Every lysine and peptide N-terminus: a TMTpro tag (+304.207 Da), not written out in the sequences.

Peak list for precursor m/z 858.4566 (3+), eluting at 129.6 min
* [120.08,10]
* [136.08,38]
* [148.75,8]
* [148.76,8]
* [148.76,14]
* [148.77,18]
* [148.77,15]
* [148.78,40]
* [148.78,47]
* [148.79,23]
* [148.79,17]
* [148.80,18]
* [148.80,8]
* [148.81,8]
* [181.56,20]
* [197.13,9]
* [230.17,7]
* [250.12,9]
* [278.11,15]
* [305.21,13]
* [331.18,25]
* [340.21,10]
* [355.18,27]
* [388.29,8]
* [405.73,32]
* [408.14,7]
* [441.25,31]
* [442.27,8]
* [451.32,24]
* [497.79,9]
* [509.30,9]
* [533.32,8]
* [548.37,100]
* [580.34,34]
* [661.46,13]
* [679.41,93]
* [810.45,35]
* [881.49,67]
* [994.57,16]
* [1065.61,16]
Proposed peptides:
1) GFAVMALAYYNYEDLPK (confident, 99%)
Modifications: only the fixed ones
Elemental formula: C109[13C]14H183N21[15N]4O32S
Monoisotopic mass: 2572.3533 Da
Mass error: -2.1 ppm
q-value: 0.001
Precursor neutral mass: 2572.348 Da
Residues whose order the peaks leave open: G1-F2, Y9-D14
Annotated peaks:
120.08: immonium F
136.08: immonium Y
250.12: int YN-CO
278.11: int YN
305.21: cleaved tag
408.14: int YED
451.32: y1
509.30: b2
548.37: y2
580.34: b3
661.46: y3
679.41: b4
810.45: b5
881.49: b6
994.57: b7
1065.61: b8

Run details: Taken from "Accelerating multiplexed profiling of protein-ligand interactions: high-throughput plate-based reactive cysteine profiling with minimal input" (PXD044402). This one is from Homo sapiens. Experimental condition: strain: HEK293T; material: cell lysate; extract: DBIA-labelled cysteine peptides, streptavidin enrichment. The digestion used trypsin. Fragmentation was carried out by HCD, with Orbitrap Eclipse as the instrument.